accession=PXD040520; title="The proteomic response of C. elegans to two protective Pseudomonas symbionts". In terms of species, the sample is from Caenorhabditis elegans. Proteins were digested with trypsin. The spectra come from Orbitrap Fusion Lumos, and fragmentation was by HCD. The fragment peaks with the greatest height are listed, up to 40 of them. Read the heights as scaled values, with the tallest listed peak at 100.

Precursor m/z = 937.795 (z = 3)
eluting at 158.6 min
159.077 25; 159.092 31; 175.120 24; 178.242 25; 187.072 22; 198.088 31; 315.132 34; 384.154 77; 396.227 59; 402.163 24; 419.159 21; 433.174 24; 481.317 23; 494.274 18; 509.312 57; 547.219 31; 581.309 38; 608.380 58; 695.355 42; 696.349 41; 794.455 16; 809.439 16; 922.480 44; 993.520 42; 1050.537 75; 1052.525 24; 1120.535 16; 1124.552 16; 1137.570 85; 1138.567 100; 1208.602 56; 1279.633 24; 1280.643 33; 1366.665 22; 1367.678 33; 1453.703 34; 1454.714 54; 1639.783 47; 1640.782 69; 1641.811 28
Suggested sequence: DAQSYPGLQLVWSSAASGANLNSFATR - 99%
Chemical formula: C123H187N35O41
Monoisotopic mass: 2810.3624 Da
Intensity explained: 83%
Bond coverage: 16 of 26
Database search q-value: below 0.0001
Organism: Caenorhabditis elegans
Observed mass: 2810.363 Da
Residues the ladder does not order: D1-A2, Y5-V11, N20-L21, F24-T26
Identified fragments: 159.077 = a2, 159.092 = imm W, 175.120 = y1, 187.072 = b2, 315.132 = b3, 384.154 = b4-H2O, 396.227 = int. PGLQ, 402.163 = b4, 494.274 = y4, 509.312 = int. PGLQL, 547.219 = b5-H2O, 581.309 = y5, 608.380 = int. PGLQLV, 695.355 = y6, 922.480 = y8, 993.520 = y9, 1050.537 = y10, 1120.535 = y11-NH3, 1137.570 = y11, 1138.567 = y11 iso1, 1208.602 = y12, 1279.633 = y13, 1280.643 = y13 iso1, 1366.665 = y14, 1367.678 = y14 iso1, 1453.703 = y15, 1454.714 = y15 iso1, 1639.783 = y16, 1640.782 = y16 iso1